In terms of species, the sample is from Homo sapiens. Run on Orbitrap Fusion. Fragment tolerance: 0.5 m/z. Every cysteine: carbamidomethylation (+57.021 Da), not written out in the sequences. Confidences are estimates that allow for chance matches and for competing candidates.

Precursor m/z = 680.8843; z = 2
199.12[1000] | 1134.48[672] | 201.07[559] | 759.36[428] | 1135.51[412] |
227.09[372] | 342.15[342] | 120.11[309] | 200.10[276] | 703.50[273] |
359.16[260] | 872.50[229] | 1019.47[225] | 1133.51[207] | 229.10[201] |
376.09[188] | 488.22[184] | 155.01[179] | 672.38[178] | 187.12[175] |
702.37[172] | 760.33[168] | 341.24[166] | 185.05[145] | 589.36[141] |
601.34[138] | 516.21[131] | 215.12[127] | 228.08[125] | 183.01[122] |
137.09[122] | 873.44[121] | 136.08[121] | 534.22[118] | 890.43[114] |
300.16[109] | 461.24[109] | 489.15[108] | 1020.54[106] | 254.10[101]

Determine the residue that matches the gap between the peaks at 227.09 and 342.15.
With a residue mass of 115.03, aspartate (D) matches the gap of 115.06.

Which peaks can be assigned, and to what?
y1+ 155.01, y3+ 359.16, y4+ 488.22, y5+ 601.34, y7+ 759.36, y8+ 872.50, y9+ 1019.47, y10+ 1134.48, b2+ 227.09, b3+ 342.15, y1-H2O+ 137.09, y3-H2O+ 341.24, a2+ 199.12, a4+ 461.24, imm. F 120.11, y9+ isotope 1020.54, y10+ isotope 1135.51

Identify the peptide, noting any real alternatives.
IIDFLSALEGFK(+8.01) (prob. 99%)

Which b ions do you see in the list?
b2 and b3.

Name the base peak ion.
The peak at m/z 199.12 is a2+: the first 2 residues (II), charge 1+, minus CO.

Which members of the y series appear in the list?
y1, y3, y4, y5, y7, y8, y9 and y10.

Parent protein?
DNA mismatch repair protein Msh6 (MSH6, P52701), residues 855 to 866.